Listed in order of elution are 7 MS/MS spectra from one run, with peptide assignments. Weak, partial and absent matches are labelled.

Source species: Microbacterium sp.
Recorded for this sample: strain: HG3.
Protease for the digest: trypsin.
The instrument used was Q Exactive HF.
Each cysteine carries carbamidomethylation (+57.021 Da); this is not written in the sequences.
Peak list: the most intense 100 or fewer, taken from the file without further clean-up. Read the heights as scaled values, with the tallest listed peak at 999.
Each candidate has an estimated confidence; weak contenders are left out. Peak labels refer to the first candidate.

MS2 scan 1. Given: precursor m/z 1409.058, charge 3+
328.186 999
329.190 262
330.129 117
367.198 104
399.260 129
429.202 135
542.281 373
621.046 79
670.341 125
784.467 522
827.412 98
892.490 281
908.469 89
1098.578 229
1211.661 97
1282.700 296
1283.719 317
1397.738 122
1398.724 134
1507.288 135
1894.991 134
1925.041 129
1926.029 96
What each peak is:
| m/z | ion |
|---|---|
| 784.467 | y7 |
| 1098.578 | y10 |
| 1211.661 | y11 |
| 1282.700 | y12 |
| 1397.738 | y13 |
| 1894.991 | y17 |
| 328.186 | b3 |
| 542.281 | b5 |
| 827.412 | b8 |
| 908.469 | b9-18 |
| 330.129 | int. DVD |
| 329.190 | b3 13C |
Rank 1: IVDVDPSTVAVDGPVYDRPVAYPTWIDALQADAAEKLPR via the M+2 peak (low)
Neutral mass: 4224.152 Da (M+2 peak)

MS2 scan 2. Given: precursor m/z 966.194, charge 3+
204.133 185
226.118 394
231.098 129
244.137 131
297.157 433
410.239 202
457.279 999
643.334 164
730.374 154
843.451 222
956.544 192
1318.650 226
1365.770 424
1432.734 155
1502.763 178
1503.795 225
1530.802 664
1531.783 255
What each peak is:
| m/z | ion |
|---|---|
| 204.133 | y2 |
| 457.279 | y5 |
| 643.334 | y7 |
| 730.374 | y8 |
| 843.451 | y9 |
| 956.544 | y10 |
| 1365.770 | y15 |
| 1318.650 | b14 |
| 1530.802 | b16 |
| 226.118 | int. PGA |
| 297.157 | int. PGAA |
| 410.239 | int. PGAAI |
Rank 1: SSGVGEFDRVLGGGIVPGAAILLSGEPGVGK via the M+1 peak (high)
Mods: none; Formula: C128H211N35O41; Bonds covered: 8 of 30; Protein match: DNA repair protein RadA (radA, A0ACD4B4P7); Neutral mass: 2895.560 Da (M+1 peak); Residues whose order the peaks leave open: S1-G14, I15-V16, P17-I21, G25-E26, P27-V29, G30-K31

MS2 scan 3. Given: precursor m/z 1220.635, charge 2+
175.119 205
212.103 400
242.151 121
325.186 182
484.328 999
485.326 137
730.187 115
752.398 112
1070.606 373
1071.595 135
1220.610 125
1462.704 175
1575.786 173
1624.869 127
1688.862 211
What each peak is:
| m/z | ion |
|---|---|
| 175.119 | y1 |
| 484.328 | y4 |
| 1070.606 | y10 |
| 242.151 | b3 |
| 752.398 | b8 |
| 212.103 | int. PN |
| 325.186 | int. PNI |
| 485.326 | y4 13C |
Rank 1: GLAADPNILLM(ox)DEPFGAVDPIVR via the M+1 peak (low)
Neutral mass: 2439.255 Da (M+1 peak)

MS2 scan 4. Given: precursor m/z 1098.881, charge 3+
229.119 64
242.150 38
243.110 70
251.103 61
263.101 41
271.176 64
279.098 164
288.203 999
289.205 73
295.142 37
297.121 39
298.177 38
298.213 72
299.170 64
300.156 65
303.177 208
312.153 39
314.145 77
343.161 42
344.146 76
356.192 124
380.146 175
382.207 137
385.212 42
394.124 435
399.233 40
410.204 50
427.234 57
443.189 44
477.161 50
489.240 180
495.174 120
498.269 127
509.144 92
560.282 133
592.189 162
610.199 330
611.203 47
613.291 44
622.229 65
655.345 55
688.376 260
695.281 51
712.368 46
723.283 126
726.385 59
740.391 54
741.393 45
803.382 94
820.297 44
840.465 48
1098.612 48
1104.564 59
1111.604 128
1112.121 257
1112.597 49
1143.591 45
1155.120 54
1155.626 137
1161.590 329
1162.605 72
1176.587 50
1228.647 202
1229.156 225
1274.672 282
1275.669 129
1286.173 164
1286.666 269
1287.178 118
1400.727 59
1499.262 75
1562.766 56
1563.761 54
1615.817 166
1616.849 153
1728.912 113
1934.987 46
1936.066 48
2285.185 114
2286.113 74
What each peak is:
| m/z | ion |
|---|---|
| 288.203 | y2 |
| 1111.604 | y20^2 |
| 1155.120 | y21^2 |
| 1228.647 | y22^2 |
| 1286.173 | y23^2 |
| 380.146 | b3 |
| 495.174 | b4 |
| 610.199 | b5 |
| 723.283 | b6 |
| 271.176 | y2-17 |
| 477.161 | b4-18 |
| 592.189 | b5-18 |
| 820.297 | b7-18 |
| 298.177 | int. SPI |
| 344.146 | int. DDI |
| 394.124 | int. DYD |
| 289.205 | y2 13C |
| 611.203 | b5 13C |
| 1155.626 | y21^2 13C |
| 1229.156 | y22^2 13C |
| 1286.666 | y23^2 13C |
| 1287.178 | y23^2 13C2 |
Rank 1: TDYDDIDFSPIQALTEGEVITQSPVRDIR via the M+1 peak (high)
Mods: none; Formula: C143H225N37O52; Bonds covered: 8 of 28; Neutral mass: 3293.621 Da (M+1 peak); Residues whose order the peaks leave open: T1-Y3, P10-D27, I28-R29

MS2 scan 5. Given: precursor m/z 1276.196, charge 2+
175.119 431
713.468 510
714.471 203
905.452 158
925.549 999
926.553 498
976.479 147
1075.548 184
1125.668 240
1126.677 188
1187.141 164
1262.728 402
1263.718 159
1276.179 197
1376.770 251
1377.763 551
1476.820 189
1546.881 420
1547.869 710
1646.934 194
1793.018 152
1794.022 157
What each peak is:
| m/z | ion |
|---|---|
| 175.119 | y1 |
| 713.468 | y7 |
| 925.549 | y9 |
| 1125.668 | y11 |
| 1262.728 | y12 |
| 1376.770 | y13 |
| 1546.881 | y15 |
| 1793.018 | y17 |
| 905.452 | b8 |
| 1075.548 | b10 |
| 714.471 | y7 13C |
| 926.553 | y9 13C |
| 1126.677 | y11 13C |
| 1377.763 | y13 13C |
| 1794.022 | y17 13C |
Rank 1: VGPFDLEFVAVNHSIPDALAVAIR via the M+1 peak (moderate); else VGPFDLEFVAVN(deam)HSIPDALAVAIR (very low)
Neutral mass: 2550.377 Da (M+1 peak)

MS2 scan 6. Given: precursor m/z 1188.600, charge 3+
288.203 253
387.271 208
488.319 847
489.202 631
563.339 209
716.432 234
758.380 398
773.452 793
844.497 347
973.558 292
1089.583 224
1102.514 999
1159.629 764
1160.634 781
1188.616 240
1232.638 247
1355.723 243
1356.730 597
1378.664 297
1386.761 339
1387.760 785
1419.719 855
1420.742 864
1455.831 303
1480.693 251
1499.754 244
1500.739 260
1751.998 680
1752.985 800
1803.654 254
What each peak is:
| m/z | ion |
|---|---|
| 288.203 | y2 |
| 387.271 | y3 |
| 488.319 | y4 |
| 716.432 | y6 |
| 773.452 | y7 |
| 973.558 | y9 |
| 1159.629 | y11 |
| 1386.761 | y14 |
| 1160.634 | y11 13C |
| 1387.760 | y14 13C |
Rank 1: IM(ox)TGSPTPTDADVIVPFEDTAGGLADSLGEVTVLR via the M+3 peak (low)
Neutral mass: 3562.778 Da (M+3 peak)

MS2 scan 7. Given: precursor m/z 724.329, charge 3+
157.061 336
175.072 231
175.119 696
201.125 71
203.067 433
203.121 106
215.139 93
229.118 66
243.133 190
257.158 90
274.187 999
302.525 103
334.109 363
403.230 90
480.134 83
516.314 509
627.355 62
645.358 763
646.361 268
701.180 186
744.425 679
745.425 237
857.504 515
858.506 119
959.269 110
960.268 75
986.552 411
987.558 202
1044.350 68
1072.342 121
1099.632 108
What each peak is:
| m/z | ion |
|---|---|
| 175.119 | y1 |
| 274.187 | y2 |
| 403.230 | y3 |
| 516.314 | y4 |
| 645.358 | y5 |
| 744.425 | y6 |
| 857.504 | y7 |
| 986.552 | y8 |
| 1099.632 | y9 |
| 203.067 | b2 |
| 334.109 | b3 |
| 701.180 | b6 |
| 959.269 | b8 |
| 1072.342 | b9 |
| 257.158 | y2-17 |
| 627.355 | y5-18 |
| 175.072 | a2 |
| 1044.350 | a9 |
| 201.125 | int. VE-28 |
| 215.139 | int. EI-28 |
| 229.118 | int. VE |
| 243.133 | int. EI |
| 646.361 | y5 13C |
| 745.425 | y6 13C |
| 858.506 | y7 13C |
| 960.268 | b8 13C |
| 987.558 | y8 13C |
Rank 1: SDMVDDEEILELVELEVR with a calcium ion in place of two protons (+37.947 Da); the site is not settled (high)
Neutral mass: 2169.965 Da